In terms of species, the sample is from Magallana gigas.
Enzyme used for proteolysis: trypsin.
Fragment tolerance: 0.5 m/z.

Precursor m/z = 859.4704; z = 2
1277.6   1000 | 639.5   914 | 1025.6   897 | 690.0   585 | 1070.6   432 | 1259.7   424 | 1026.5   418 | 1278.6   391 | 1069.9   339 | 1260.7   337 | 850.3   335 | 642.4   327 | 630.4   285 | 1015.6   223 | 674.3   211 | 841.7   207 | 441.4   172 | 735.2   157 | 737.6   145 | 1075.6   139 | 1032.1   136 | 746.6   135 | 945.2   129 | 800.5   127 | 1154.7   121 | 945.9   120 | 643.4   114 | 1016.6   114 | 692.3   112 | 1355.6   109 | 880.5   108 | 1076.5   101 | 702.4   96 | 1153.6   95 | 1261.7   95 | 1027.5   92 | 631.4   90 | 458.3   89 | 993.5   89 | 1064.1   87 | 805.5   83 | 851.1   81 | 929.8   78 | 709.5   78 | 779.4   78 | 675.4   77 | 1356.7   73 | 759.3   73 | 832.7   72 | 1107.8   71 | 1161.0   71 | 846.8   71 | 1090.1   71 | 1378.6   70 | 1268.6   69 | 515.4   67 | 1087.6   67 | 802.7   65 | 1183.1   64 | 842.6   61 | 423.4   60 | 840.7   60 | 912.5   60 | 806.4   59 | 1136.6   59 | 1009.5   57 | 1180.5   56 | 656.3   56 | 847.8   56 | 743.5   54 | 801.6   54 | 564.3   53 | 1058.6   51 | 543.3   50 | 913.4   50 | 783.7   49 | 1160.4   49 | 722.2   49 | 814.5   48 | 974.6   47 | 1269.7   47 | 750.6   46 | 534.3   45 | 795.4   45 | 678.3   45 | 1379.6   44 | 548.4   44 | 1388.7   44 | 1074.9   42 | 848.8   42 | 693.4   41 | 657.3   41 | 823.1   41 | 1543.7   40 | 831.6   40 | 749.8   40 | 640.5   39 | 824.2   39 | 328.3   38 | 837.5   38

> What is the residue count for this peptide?
It has 15 residues.

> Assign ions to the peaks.
y11 (1277.6), y11^2+ (639.5), y12^2+ (690.0), y11 iso1 (1278.6), precursor-H2O^2+ (850.3), y11-H2O^2+ (630.4), b4 (441.4), y13-H2O^2+ (737.6), y13^2+ (746.6), b7-NH3 (692.3), y7 (880.5), b11-NH3 (1153.6), b7 (709.5), y6 (779.4), y12 (1378.6), b4-H2O (423.4), y8 (1009.5), y10 (1180.5), y12 iso1 (1379.6), y4 (548.4), b7-NH3 iso1 (693.4), b14 (1543.7)

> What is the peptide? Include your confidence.
LLLTPGNETGC[+71.0371]FLIR (90%)

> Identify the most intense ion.
Ion y11 is the peak at m/z 1277.6: the last 11 residues (PGNETGCFLIR), charge 1+.